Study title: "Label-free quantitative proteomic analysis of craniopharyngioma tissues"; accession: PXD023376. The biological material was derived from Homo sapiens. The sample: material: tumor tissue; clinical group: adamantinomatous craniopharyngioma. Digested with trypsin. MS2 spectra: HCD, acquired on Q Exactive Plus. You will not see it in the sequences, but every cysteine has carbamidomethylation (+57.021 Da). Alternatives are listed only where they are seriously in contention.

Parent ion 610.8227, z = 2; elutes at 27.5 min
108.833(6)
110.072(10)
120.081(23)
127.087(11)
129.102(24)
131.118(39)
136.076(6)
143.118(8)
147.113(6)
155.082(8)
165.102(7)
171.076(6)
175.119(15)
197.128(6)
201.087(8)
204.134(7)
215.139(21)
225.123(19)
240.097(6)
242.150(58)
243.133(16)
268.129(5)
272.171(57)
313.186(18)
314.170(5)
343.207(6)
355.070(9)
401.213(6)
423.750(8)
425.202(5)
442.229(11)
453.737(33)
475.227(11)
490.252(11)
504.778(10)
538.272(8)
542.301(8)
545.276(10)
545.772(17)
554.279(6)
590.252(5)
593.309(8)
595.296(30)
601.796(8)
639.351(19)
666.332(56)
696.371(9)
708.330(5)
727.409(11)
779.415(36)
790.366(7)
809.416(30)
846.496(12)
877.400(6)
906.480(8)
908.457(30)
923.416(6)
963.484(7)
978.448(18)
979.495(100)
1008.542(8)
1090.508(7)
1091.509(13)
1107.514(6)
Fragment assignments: y1 +R (175.119), y2 +P (272.171), y3 +E (401.213), y4 +H (538.272), y5 +G (595.296), y6 +A (666.332), y7 +I (779.415), y8 +E (908.457), y9 +A (979.495), y9^2+ (490.252), y10^2+ +Q (554.279), b2 +LQ (242.150), b3 +A (313.186), b4 +E (442.229), y10-H2O^2+ (545.276), y10-NH3^2+ (545.772), b2-NH3 (225.123), b4-NH3 (425.202), internal-AE (201.087), internal-EI-CO (215.139), internal-EI (243.133), internal-AEI (314.170), immonium H (110.072)
Sequences that fit: {"LQAEIAGHEPR": "99%"}
Molecular formula: C52H85N17O17
Share of listed intensity explained: 55%
Bonds covered: 10 of 10
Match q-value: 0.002
Protein match: Spectrin alpha chain, non-erythrocytic 1 (SPTAN1, Q13813)
Protein's organism: Homo sapiens
Observed mass: 1219.631 Da
Termini: one end was not made by the enzyme
Order not fixed by the main ion series: none